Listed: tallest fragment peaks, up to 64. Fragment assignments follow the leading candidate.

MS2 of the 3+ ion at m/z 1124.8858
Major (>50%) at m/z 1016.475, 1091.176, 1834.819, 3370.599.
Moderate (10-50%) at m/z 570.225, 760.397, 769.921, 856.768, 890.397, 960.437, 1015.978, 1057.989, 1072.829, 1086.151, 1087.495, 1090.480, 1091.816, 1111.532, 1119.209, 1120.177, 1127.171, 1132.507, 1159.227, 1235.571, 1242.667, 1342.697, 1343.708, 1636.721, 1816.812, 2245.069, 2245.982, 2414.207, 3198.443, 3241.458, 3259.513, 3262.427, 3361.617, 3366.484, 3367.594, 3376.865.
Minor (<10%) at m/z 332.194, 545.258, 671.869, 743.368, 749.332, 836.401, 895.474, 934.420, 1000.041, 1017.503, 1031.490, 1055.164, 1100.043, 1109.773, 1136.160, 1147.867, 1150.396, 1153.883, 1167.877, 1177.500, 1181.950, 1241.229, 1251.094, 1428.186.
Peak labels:
  332.19 b_3
  743.37 b_7-NH3
  760.40 b_7
  960.44 y_8
  1015.98 y_19 2+
  1031.49 y_9
  1057.99 y_20-NH3 2+
  1111.53 b_11-NH3
  1119.21 p-NH3 3+
  1235.57 y_11
  1342.70 b_13
  1428.19 y_27 2+
  1636.72 y_15
  1816.81 y_17-H2O
  1834.82 y_17
  2245.07 y_21
Best match: FLAVSQNPGDVLTPVPTGSQEFGAADQQDDLR
Confidence: 90%
Mods: none | Precursor mass error: +2.5 ppm | Explained intensity: 26% | Backbone bonds with an ion: 10 of 31 | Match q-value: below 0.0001 | Precursor neutral mass: 3371.636 Da

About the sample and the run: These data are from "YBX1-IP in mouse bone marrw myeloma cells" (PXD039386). The sample originates from Mus musculus. Cell lysis, YBX1 immunoprecipitation, SDS-PAGE, in-gel reduction (DTT), alkylation (iodoacetamide) and trypsin digestion, peptide extraction with acetonitrile/formic acid; LC-MS/MS on Q Exactive HF. Sample details: material: bone marrow myeloma cells; treatment: immunoprecipitation with anti-YBX1 antibody; extract: YBX1 immunoprecipitate, in-gel trypsin digest. The proteins were cleaved with trypsin. Instrument: Q Exactive HF, CID.